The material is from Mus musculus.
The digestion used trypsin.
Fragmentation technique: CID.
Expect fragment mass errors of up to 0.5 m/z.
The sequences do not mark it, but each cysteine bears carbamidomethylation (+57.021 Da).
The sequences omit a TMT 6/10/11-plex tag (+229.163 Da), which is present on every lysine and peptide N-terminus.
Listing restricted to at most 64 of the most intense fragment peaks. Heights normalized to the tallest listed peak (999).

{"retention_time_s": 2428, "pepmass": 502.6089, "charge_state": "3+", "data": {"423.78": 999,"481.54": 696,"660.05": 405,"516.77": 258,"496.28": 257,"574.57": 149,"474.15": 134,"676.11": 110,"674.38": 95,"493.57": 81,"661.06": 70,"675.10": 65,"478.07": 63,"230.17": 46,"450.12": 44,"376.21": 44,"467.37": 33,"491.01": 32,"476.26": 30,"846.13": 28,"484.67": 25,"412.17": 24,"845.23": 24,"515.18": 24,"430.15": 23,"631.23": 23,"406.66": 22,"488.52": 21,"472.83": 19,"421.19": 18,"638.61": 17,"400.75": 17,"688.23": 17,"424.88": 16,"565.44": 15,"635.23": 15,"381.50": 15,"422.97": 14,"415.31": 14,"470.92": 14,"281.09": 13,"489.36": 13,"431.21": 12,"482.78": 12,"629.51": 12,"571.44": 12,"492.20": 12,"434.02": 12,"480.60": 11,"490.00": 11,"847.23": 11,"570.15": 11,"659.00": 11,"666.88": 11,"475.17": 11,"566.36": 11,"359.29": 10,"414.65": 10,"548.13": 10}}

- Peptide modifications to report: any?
  Modifications to report: none.

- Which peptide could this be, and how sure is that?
  EDADWQRK
Assignment confidence: very high, 99%
Competing matches: none in contention

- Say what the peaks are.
  376.21 is y1, 423.78 is y4++ or b5++, 474.15 is b2, 475.17 is b2 iso1, 481.54 is y5++, 515.18 is y2-NH3, 516.77 is y6++, 574.57 is y7++, 660.05 is b4 or y3, 846.13 is b5, 847.23 is b5 iso1

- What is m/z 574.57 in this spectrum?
  m/z 574.57: y7++, the last 7 residues (DADWQRK), charge 2+.